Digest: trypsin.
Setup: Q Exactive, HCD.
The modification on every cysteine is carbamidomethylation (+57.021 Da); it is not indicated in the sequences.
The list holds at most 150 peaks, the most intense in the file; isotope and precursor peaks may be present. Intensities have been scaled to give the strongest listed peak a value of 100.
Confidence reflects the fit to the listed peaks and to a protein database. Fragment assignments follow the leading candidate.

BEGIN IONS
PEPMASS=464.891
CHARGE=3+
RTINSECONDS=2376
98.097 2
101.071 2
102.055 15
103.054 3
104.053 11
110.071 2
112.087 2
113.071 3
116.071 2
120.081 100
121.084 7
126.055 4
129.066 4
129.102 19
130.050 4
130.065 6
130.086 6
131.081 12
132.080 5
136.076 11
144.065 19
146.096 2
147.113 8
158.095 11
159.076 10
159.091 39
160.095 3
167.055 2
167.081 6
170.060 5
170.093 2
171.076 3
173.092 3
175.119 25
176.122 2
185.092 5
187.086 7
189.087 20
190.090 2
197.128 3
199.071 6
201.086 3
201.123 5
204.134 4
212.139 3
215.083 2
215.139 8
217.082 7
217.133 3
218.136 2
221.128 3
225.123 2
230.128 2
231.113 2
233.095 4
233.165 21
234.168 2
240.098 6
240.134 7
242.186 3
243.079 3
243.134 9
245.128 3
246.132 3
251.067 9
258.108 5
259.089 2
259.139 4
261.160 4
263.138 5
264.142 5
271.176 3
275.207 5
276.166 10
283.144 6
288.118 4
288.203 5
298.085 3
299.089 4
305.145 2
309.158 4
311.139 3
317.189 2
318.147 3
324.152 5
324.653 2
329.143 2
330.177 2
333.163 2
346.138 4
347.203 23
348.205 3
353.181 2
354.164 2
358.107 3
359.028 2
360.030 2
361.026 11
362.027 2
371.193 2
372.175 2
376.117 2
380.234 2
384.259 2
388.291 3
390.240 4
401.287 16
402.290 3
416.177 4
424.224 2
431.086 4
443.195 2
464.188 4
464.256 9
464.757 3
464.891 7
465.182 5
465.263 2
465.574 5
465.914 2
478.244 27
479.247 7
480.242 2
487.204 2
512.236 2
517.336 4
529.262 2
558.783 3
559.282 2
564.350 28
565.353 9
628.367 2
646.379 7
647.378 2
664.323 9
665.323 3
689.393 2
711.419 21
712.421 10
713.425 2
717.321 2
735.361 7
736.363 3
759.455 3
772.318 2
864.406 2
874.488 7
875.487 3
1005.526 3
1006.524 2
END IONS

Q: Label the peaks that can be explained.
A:
175.119  y1
276.166  y2
347.203  y3
478.244  y4
664.323  y5
735.361  y6
864.406  y7
159.076  b2
288.118  b3
416.177  b4
529.262  b5
259.139  y2-NH3
330.177  y3-NH3
231.113  y4-NH3^2
324.152  y5-NH3^2
480.242  y8-H2O^2
512.236  b5-NH3
131.081  a2
464.891  parent^3
329.143  int AEQ
353.181  int EQL-H2O
371.193  int EQL
101.071  Q immonium
102.055  E immonium
104.053  M immonium
112.087  R-NH3 immonium
159.091  W immonium
160.095  W immonium iso1
176.122  y1 iso1
324.653  y5-NH3^2 iso1
348.205  y3 iso1
479.247  y4 iso1
665.323  y5 iso1
736.363  y6 iso1

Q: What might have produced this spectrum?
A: SAEQLEAWMATR
Confidence in the match: 0.99
Not ruled out: n/a

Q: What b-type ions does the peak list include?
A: b2, b3, b4 and b5.